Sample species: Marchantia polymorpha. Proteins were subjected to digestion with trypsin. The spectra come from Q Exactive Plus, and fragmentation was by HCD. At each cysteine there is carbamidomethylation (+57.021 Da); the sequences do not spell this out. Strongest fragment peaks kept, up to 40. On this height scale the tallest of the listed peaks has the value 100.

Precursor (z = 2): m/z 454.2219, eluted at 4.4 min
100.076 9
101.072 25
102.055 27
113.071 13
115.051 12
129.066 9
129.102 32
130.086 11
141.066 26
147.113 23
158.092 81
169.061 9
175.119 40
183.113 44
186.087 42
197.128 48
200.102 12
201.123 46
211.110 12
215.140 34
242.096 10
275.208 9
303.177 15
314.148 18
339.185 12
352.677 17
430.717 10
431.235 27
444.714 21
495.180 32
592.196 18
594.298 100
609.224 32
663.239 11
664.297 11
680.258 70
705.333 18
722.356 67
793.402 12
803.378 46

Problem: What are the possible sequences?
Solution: NAQYQQR
Match probability: 99%

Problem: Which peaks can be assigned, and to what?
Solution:
m/z 175.119: y1
m/z 303.177: y2
m/z 431.235: y3
m/z 594.298: y4
m/z 722.356: y5
m/z 186.087: b2
m/z 314.148: b3
m/z 705.333: y5-NH3
m/z 169.061: b2-NH3
m/z 158.092: a2
m/z 101.072: imm Q

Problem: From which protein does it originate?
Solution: BAR domain-containing protein (AXG93_4368s2360, A0A176W0Q8), residues 749 to 755; it is shared, with other genes numbering 1.

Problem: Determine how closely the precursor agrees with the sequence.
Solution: The deviation from the calculated m/z of 454.2227 is -1.7 ppm.

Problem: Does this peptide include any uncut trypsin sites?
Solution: Count: 0.

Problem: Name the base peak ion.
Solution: m/z 594.298 represents y4, namely the last 4 residues (YQQR), charge 1+.